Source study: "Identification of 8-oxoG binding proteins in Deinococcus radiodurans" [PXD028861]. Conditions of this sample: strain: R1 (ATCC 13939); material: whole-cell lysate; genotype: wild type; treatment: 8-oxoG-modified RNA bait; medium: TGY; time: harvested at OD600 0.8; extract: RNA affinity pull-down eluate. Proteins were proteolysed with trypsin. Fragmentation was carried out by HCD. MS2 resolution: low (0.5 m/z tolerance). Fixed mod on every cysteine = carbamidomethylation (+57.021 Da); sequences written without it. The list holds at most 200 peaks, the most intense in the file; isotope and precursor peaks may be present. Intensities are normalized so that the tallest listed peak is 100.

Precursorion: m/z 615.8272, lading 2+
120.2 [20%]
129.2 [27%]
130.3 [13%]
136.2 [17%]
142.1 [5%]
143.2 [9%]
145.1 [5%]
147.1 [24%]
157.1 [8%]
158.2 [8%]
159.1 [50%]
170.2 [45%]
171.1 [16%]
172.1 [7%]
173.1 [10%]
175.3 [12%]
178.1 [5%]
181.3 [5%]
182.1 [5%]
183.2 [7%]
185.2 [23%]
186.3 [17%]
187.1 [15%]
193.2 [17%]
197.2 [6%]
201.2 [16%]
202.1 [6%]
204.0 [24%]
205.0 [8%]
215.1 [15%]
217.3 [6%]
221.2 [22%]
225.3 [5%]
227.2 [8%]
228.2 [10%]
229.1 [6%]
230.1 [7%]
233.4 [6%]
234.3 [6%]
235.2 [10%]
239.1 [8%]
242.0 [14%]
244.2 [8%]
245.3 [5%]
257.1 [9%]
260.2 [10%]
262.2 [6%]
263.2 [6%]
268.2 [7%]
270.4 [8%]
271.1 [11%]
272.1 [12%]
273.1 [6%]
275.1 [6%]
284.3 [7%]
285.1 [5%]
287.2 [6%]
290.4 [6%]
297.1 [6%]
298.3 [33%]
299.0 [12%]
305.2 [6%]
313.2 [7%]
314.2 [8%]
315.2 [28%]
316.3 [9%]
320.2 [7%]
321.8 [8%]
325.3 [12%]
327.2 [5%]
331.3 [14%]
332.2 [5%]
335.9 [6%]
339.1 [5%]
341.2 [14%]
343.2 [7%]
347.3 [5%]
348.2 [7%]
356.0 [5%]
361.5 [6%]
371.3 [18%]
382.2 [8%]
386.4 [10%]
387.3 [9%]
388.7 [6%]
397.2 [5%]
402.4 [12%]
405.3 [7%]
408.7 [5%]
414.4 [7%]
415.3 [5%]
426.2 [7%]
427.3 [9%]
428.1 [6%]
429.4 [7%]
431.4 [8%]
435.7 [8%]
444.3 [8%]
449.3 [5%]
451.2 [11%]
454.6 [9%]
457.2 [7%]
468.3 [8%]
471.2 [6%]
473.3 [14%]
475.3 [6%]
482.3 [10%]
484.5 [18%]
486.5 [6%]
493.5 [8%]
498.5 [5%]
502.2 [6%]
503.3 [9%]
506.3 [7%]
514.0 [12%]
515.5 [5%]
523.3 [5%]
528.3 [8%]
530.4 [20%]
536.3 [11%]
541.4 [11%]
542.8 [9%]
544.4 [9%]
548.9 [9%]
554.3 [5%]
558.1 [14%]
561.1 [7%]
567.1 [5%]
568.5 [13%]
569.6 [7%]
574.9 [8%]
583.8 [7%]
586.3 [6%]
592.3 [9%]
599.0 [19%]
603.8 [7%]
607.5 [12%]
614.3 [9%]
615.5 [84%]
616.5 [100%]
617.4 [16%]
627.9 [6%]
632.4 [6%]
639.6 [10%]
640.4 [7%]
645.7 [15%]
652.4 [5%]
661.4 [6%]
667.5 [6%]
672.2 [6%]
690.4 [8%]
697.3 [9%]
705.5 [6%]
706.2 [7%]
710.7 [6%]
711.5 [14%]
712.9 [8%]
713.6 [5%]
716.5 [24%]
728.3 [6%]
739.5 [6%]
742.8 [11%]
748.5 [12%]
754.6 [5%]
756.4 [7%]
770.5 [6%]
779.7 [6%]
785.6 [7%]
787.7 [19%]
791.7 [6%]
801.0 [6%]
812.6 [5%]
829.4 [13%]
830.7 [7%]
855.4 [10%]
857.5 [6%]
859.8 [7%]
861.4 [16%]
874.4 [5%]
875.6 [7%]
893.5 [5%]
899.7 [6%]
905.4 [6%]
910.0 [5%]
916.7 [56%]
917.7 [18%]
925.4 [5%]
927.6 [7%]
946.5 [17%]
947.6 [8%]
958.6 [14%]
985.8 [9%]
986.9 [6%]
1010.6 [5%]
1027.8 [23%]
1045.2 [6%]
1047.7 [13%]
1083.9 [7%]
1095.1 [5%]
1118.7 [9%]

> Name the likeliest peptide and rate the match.
WQEAATAAAALK
ID confidence: near certain
Alternative assignments: none

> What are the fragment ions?
y1-H2O (129.2), y1 (147.1), y2 (260.2), a2 (287.2), b2-NH3 (298.3), b2 (315.2), y3 (331.3), y4 (402.4), b3-H2O (426.2), b3-NH3 (427.3), b3 (444.3), y5 (473.3), y6 (544.4), b5 (586.3), y8 (716.5), y9 (787.7), b8 (829.4), y10 (916.7), y10 isotope (917.7)

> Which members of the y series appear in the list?
y1, y2, y3, y4, y5, y6, y8, y9 and y10.

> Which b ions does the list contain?
b2, b3, b5 and b8.

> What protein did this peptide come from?
Tetratricopeptide repeat protein (DR_1200, Q9RV30), residues 137 to 148.

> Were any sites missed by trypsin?
Missed sites: 0.